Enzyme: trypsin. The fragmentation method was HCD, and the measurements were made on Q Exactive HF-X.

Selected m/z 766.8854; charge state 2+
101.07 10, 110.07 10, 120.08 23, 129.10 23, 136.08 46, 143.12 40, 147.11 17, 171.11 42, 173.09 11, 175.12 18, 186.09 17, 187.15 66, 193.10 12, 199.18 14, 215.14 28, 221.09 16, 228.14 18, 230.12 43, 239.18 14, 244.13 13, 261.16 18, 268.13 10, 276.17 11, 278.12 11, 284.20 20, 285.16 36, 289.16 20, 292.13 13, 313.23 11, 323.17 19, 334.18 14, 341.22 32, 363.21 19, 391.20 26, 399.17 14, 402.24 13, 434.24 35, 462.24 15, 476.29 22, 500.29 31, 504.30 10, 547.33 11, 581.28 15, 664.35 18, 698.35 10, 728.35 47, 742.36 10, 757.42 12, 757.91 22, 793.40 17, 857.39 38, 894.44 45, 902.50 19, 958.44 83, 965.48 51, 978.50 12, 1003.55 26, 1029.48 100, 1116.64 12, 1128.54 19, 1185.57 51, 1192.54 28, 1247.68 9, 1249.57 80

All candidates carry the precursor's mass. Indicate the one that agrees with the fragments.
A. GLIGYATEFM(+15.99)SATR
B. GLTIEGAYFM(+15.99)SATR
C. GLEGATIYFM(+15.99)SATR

GLIGYATEFM(+15.99)SATR (A).

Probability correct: 99%
Ions assigned:
120.08: Imm-F
136.08: Imm-Y
143.12: a2+
171.11: b2+
173.09: internal AT
175.12: y1+
193.10: internal GY-CO
221.09: internal GY
276.17: y2+
284.20: b3+
292.13: internal GYA
313.23: a4+
334.18: internal IGY
341.22: b4+
434.24: y4+
581.28: y5+
664.35: y6-CH4SO+
728.35: y6+
793.40: y7-CH4SO+
857.39: y7+
894.44: y8-CH4SO+
958.44: y8+
965.48: y9-CH4SO+
1029.48: y9+
1128.54: y10-CH4SO+
1185.57: y11-CH4SO+
1192.54: y10+
1249.57: y11+
Likely also present: QGVMLTGLQTIENK (2+), giving y1+ 147.11, b2+ 186.09, y2+ 261.16, b3+ 285.16, y8+ 902.50, y9+ 1003.55, y10+ 1116.64, y11+ 1247.68